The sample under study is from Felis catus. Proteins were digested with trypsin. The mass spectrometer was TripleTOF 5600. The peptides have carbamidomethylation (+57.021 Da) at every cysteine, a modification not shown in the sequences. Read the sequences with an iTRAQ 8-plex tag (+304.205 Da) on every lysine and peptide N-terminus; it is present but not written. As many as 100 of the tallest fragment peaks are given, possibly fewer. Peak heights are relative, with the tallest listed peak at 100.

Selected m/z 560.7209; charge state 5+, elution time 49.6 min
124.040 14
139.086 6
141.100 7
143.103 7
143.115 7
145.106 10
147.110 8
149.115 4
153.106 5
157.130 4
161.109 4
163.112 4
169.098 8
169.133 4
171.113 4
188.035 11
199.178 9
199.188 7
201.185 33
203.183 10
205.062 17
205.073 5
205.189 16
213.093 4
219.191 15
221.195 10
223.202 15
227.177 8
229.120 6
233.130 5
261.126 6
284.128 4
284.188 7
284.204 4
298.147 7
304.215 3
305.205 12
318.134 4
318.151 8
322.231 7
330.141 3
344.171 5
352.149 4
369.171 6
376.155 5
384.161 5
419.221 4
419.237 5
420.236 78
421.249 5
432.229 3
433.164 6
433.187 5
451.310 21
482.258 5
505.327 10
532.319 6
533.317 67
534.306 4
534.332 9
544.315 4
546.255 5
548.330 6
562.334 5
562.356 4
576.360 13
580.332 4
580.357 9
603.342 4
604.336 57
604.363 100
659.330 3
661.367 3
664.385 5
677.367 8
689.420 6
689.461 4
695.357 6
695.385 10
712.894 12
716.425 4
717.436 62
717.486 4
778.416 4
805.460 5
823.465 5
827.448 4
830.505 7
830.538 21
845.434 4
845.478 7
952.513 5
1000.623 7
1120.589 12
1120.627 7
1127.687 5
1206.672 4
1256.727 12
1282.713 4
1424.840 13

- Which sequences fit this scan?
  DLAILLGM[Oxidation]LDPAEKDEK (99%)

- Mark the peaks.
  604.363 [b3] | 420.236 [b1] | 533.317 [b2] | 717.436 [b4] | 830.538 [b5] | 451.310 [y1] | 205.062 [internal GM[Oxidation]] | 1424.840 [y7] | 576.360 [a3] | 1256.727 [y5] | 695.385 [y3] | 505.327 [a2] | 580.357 [y2] | 677.367 [y3-H2O] | 169.098 [internal PA] | 141.100 [internal PA-CO] | 1000.623 [b7] | 261.126 [internal M[Oxidation]L] | 548.330 [internal KD] | 1127.687 [y4] | 233.130 [internal M[Oxidation]L-CO] | 664.385 [y6++] | 376.155 [internal M[Oxidation]LD] | 562.356 [y2-H2O] | 171.113 [internal LG]

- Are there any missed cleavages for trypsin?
  1, on the C-terminal side of K14.

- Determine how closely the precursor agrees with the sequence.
  theoretical_mz=560.7246; error=-6.6 ppm.

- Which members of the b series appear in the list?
  b1, b2, b3, b4, b5 and b7.

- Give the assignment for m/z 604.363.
  It is b3 at m/z 604.363: the first 3 residues (DLA), charge 1+.